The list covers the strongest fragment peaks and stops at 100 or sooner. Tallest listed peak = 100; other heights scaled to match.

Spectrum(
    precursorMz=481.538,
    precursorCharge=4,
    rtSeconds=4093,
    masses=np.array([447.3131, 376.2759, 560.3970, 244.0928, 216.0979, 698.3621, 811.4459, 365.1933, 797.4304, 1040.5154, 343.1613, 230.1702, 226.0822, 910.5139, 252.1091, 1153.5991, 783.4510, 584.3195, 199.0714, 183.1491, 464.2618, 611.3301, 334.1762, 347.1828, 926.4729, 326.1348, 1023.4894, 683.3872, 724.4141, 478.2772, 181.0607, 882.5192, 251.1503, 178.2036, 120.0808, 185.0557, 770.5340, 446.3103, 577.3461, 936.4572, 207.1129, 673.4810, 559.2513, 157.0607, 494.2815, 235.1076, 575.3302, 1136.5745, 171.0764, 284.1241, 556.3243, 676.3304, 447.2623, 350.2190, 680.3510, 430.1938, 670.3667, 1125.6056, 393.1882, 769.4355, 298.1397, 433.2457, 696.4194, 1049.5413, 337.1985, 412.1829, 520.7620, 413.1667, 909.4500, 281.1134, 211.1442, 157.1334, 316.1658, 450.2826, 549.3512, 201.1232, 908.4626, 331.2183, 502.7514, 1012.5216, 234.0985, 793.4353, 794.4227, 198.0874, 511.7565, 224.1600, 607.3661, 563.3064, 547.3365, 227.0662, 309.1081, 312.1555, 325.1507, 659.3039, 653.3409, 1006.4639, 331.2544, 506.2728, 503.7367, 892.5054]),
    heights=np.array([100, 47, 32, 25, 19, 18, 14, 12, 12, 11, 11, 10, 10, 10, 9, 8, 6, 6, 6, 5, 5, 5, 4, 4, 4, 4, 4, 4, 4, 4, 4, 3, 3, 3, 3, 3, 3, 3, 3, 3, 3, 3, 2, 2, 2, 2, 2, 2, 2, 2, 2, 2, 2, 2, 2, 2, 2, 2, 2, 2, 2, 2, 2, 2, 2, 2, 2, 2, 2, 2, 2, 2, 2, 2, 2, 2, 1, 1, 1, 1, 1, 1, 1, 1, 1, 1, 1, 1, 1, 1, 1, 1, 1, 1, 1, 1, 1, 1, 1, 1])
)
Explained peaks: imm. F = 120.0808, internal LP-CO = 183.1491, internal SF-CO = 207.1129, internal LP = 211.1442, a2 = 216.0979, y2^2 = 224.1600, b2-H2O = 226.0822, b2-NH3 = 227.0662, whole tag = 230.1702, internal SF = 235.1076, b2 = 244.0928, internal IH = 251.1503, internal HN = 252.1091, internal VSF-H2O = 316.1658, b3-H2O = 325.1507, b3-NH3 = 326.1348, internal VSF = 334.1762, b3 = 343.1613, internal VIH = 350.2190, internal IHN = 365.1933, y1 = 376.2759, b4-H2O = 412.1829, b4-NH3 = 413.1667, b4 = 430.1938, internal VSFV = 433.2457, internal SFVI = 447.2623, y2 = 447.3131, internal VIHN = 464.2618, internal IHNL = 478.2772, b9-H2O^2 = 511.7565, b9^2 = 520.7620, b5-H2O = 559.2513, y3 = 560.3970, b6-NH3 = 659.3039, y4 = 673.4810, b6 = 676.3304, y5 = 770.5340, b8-H2O = 908.4626, b8-NH3 = 909.4500, b8 = 926.4729, a9 = 1012.5216, b9-NH3 = 1023.4894, b9 = 1040.5154, a10 = 1125.6056, b10-NH3 = 1136.5745, b10 = 1153.5991
Best match: NEVSFVIHNLPIIAK(+229.16)
P(correct): 0.99
Other possibilities: none close
Modifications: a TMT 6/10/11-plex tag on K15; Molecular formula: C87[13C]4H148N21[15N]O23; Calculated mass: 1922.1192 Da; Protein match: Selenide, water dikinase 2 (Sephs2, P97364); Measured neutral mass: 1922.123 Da

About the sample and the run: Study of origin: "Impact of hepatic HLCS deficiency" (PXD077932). In terms of species, the sample is from Mus musculus. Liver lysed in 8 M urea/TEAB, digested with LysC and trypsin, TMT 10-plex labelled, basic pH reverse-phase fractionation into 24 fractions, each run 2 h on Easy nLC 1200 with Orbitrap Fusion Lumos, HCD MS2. Conditions of this sample: run type: fraction series; material: liver; genotype: Hlcs floxed; time: 24 h fasted; tmt mix: eGFP-injected control and iCre-injected Hlcs liver knockout; fraction: 9. The protein sample was treated with trypsin for digestion. Instrument used: Orbitrap Fusion Lumos. Fragmentation used: HCD.